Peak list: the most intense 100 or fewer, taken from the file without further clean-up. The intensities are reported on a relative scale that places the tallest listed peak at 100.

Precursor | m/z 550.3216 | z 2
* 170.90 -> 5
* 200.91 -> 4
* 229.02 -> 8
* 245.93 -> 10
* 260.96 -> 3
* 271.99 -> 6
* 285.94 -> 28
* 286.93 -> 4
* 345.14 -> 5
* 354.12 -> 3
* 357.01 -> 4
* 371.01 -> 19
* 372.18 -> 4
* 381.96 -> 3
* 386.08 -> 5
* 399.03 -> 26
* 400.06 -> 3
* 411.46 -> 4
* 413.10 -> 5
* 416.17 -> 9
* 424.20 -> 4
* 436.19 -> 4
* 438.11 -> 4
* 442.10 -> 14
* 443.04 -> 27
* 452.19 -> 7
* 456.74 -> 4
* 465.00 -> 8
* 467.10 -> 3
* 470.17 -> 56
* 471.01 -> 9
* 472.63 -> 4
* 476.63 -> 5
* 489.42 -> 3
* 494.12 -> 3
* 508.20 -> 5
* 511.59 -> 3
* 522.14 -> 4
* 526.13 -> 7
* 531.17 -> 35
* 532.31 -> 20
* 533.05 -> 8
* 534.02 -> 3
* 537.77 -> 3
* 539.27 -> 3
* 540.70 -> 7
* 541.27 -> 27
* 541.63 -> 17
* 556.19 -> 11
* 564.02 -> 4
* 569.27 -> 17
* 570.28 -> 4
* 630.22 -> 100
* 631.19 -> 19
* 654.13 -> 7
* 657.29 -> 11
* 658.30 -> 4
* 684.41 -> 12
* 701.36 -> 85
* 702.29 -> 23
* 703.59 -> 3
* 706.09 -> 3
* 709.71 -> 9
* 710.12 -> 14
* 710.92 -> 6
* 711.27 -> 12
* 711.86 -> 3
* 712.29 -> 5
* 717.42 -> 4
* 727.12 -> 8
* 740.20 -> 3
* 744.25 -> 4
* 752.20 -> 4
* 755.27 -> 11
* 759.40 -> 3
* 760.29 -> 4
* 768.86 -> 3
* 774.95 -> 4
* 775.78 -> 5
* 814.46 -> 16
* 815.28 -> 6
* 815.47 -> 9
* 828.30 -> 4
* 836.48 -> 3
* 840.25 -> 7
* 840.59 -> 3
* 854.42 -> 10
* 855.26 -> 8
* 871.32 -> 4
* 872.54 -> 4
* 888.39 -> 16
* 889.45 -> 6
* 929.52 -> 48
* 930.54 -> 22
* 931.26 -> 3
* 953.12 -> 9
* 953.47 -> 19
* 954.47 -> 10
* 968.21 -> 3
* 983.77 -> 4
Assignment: GIDLAVDAVVK (45%); alternatively GIDIAVDAVVK (45%)
These differ only by I and L, which have the same mass.
Fragment matches (best match):
630.22: y6
701.36: y7
470.17: b5
929.52: y9
531.17: y5
285.94: b3
541.27: parent-H2O^2+
399.03: b4
702.29: y7 M+1
930.54: y9 M+1
631.19: y6 M+1
953.47: b10
371.01: a4
569.27: b6
814.46: y8
684.41: b7 or y7-NH3
755.27: b8
954.47: b10 M+1
245.93: y2
854.42: b9
471.01: b5 M+1
416.17: y4
452.19: b5-H2O
815.28: y8 M+1
170.90: b2
345.14: y3
570.28: b6 M+1
400.06: b4 M+1
836.48: b9-H2O

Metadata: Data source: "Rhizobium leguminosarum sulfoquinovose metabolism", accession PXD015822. The sample is from Rhizobium cf. leguminosarum. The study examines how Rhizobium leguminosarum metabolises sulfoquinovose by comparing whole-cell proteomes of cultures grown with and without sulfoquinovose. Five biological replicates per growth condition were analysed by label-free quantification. Sample details: material: whole cell lysate; treatment: sulfoquinovose. The sample was digested using trypsin. Which instrument and fragmentation? LTQ Orbitrap Elite and CID. Expect fragment mass errors of up to 0.5 m/z.